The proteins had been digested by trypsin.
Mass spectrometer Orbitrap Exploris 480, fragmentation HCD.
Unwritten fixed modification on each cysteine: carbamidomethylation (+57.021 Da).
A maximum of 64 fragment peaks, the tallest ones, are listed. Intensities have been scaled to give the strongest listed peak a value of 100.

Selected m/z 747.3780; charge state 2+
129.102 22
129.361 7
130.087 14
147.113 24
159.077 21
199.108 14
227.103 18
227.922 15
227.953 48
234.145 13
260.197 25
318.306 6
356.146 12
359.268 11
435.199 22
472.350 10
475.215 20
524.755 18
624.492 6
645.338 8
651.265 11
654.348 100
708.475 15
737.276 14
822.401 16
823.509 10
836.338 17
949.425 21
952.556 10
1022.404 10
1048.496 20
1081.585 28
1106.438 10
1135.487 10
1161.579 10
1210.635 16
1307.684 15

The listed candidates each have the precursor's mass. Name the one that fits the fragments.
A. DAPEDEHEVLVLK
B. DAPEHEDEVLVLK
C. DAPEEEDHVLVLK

Selected: C, DAPEEEDHVLVLK. Ion types: b and y; matched: 10 for A, 10 for B and 13 for C.

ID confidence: almost certain
Annotation:
| m/z | ion |
|---|---|
| 654.348 | y11^2+ |
| 1081.585 | y9 |
| 260.197 | y2 |
| 147.113 | y1 |
| 129.102 | y1-H2O |
| 159.077 | a2 |
| 227.103 | PE internal |
| 1210.635 | y10 |
| 1307.684 | y11 |
| 708.475 | y6 |
| 199.108 | PE-CO internal |
| 737.276 | PEEEDH internal |
| 130.087 | y1-NH3 |
| 356.146 | PEE internal |
| 359.268 | y3 |
| 1022.404 | b9 |
| 472.350 | y4 |
| 952.556 | y8 |
| 1135.487 | b10 |
| 823.509 | y7 |
| 645.338 | y11-H2O^2+ |